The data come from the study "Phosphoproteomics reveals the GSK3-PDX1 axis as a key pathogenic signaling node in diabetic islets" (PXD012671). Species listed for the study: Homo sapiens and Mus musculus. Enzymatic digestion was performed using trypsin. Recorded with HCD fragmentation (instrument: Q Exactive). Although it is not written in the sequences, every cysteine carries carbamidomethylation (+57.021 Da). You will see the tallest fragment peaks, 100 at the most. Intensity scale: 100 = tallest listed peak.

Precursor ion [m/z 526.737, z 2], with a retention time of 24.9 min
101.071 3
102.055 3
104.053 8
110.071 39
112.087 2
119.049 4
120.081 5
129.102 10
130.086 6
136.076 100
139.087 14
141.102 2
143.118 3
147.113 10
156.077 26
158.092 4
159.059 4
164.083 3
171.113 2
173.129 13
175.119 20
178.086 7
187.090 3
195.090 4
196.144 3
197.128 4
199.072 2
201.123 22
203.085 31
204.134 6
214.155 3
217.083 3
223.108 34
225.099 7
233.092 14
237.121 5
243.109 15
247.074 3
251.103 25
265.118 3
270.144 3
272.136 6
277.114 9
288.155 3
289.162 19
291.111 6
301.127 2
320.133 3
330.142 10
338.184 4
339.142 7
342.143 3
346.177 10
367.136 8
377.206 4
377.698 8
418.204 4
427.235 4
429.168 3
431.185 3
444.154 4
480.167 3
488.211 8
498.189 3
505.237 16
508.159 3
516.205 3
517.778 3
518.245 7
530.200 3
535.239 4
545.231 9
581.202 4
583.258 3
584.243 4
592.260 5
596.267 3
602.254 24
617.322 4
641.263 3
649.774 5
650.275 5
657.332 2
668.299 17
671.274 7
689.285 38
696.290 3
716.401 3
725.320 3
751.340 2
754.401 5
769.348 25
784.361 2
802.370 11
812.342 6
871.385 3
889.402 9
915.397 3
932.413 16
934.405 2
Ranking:
* YSLSGGGTSSH: 0.99
Modified residues: none; Calculated monoisotopic mass: 1051.4571 Da; Cleavages seen: 10 of 10; Protein: Serine/threonine-protein kinase 24 (STK24, Q9Y6E0); Location: 433-443; Organism: Homo sapiens; Measured neutral mass: 1051.459 Da; Stretches of unproven order: none
Marked peaks: [(156.077, "y1"), (243.109, "y2"), (330.142, "y3"), (431.185, "y4"), (488.211, "y5"), (545.231, "y6"), (602.254, "y7"), (689.285, "y8"), (802.370, "y9"), (889.402, "y10"), (251.103, "b2"), (225.099, "y2-H2O"), (584.243, "y7-H2O"), (671.274, "y8-H2O"), (784.361, "y9-H2O"), (871.385, "y10-H2O"), (233.092, "b2-H2O"), (346.177, "b3-H2O"), (223.108, "a2"), (173.129, "SL-CO internal"), (201.123, "SL internal"), (270.144, "SLS-H2O internal"), (288.155, "SLS internal"), (110.071, "imm H"), (136.076, "imm Y")]